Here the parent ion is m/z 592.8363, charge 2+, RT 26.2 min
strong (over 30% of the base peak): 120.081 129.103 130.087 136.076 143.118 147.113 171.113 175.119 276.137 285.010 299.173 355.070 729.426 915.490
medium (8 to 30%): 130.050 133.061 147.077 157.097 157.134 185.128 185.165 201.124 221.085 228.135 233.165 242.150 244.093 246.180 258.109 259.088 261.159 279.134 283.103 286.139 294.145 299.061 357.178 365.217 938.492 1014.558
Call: AVVGEPGVTVTR
Certainty: more likely than not, 75%
Close rivals: none in contention
Neutral mass: 1183.658 Da
Matched peaks:
y(7): 729.426
a(2): 143.118
b(2): 171.113
y(1): 175.119
y(9): 915.490
y(7)(2+): 365.217
y(10): 1014.558
internal-VGE: 286.139

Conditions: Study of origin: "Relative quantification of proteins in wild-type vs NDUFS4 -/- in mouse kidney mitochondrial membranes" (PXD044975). organism=Mus musculus. Sample conditions: material: kidney mitochondrial membranes; genotype: Ndufs4 knockout (-/-); health: Leigh syndrome model; time: age 4-5 weeks. Proteins were digested with trypsin. These are HCD spectra acquired on Q Exactive HF.